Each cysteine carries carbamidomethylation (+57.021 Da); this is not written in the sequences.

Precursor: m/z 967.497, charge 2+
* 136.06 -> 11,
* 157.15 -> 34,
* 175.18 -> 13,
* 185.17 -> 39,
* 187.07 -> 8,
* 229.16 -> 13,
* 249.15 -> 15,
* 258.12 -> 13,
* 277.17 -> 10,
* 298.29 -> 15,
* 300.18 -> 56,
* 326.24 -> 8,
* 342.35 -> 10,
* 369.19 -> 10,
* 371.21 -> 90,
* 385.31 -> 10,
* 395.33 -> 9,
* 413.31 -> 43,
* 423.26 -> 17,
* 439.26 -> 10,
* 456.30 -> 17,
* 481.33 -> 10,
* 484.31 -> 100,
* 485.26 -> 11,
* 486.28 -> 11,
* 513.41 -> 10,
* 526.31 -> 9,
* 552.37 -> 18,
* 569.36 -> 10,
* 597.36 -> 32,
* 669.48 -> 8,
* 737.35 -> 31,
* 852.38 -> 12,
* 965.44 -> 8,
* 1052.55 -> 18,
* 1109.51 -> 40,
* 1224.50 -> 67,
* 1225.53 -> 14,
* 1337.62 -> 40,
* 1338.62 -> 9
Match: AIIDAILN(+0.98)GSLDNAETFR [40%]; else other [60%]
Labelled peaks:
* 136.06 -> 11 ?,
* 157.15 -> 34 a2+ or y1-H2O+,
* 175.18 -> 13 y1+,
* 185.17 -> 39 b2+,
* 187.07 -> 8 ?,
* 229.16 -> 13 ?,
* 249.15 -> 15 ?,
* 258.12 -> 13 ?,
* 277.17 -> 10 ?,
* 298.29 -> 15 b3+,
* 300.18 -> 56 ?,
* 326.24 -> 8 ?,
* 342.35 -> 10 ?,
* 369.19 -> 10 ?,
* 371.21 -> 90 ?,
* 385.31 -> 10 a4+,
* 395.33 -> 9 b4-H2O+,
* 413.31 -> 43 b4+,
* 423.26 -> 17 y3+,
* 439.26 -> 10 ?,
* 456.30 -> 17 a5+,
* 481.33 -> 10 ?,
* 484.31 -> 100 b5+,
* 485.26 -> 11 b5+ 13C,
* 486.28 -> 11 ?,
* 513.41 -> 10 ?,
* 526.31 -> 9 ?,
* 552.37 -> 18 y4+,
* 569.36 -> 10 a6+,
* 597.36 -> 32 b6+,
* 669.48 -> 8 y12++,
* 737.35 -> 31 y6+,
* 852.38 -> 12 y7+,
* 965.44 -> 8 y8+,
* 1052.55 -> 18 y9+,
* 1109.51 -> 40 y10+,
* 1224.50 -> 67 y11+,
* 1225.53 -> 14 y11+ 13C,
* 1337.62 -> 40 y12+,
* 1338.62 -> 9 y12+ 13C

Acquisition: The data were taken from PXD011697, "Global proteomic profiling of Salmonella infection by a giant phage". Sample source (organism): Salmonella phage SPN3US. Cells pelleted, boiled in SDS buffer, separated on 12% SDS-PAGE, each lane cut into six slices, reduced (TCEP), alkylated (iodoacetamide), trypsin digested in gel; HPLC-ESI-MS/MS on Orbitrap Fusion Lumos. Experimental condition: material: cells; medium: M9CA medium with glucose. The proteins were cleaved with trypsin. The instrument used was Orbitrap Fusion Lumos. Expect fragment mass errors of up to 0.5 m/z.